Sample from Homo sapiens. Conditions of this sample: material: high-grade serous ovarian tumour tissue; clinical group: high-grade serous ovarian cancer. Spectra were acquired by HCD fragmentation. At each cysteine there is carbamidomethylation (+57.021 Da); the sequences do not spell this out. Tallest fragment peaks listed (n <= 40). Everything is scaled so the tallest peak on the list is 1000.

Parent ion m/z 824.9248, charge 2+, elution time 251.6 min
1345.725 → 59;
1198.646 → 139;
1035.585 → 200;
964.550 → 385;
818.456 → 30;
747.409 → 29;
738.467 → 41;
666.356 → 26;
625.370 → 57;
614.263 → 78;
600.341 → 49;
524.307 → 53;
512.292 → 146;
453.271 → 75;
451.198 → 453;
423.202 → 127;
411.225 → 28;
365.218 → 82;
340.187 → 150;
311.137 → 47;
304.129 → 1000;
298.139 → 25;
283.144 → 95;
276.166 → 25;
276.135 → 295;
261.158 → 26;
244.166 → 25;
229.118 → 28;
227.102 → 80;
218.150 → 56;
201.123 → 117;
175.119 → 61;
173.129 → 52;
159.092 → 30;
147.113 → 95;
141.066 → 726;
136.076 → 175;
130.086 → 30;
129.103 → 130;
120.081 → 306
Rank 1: [Carbamyl]-PYFYAPELLFFAK - 0.99
Modified residues: carbamylation on the N-terminus
Calculated monoisotopic mass: 1647.8337 Da
Precursor error: +0.8 ppm
Cleavages seen: 10 of 12
Species: Homo sapiens
Precursor neutral mass: 1647.835 Da
What each peak is:
y1	147.11
y2	218.15
y3	365.22
y4	512.29
y5	625.37
y8	964.55
y9	1035.59
y10	1198.65
y11	1345.73
b1	141.07
b2	304.13
b3	451.20
b4	614.26
y1-H2O	129.10
y1-NH3	130.09
y2-NH3	201.12
a2	276.14
a3	423.20
internal PE	227.10
internal LF	261.16
internal YF-CO	283.14
internal APE	298.14
internal YF	311.14
internal PEL	340.19
internal APEL	411.23
internal PELL	453.27
internal PELLF	600.34
internal PELLFF	747.41
imm F	120.08
imm Y	136.08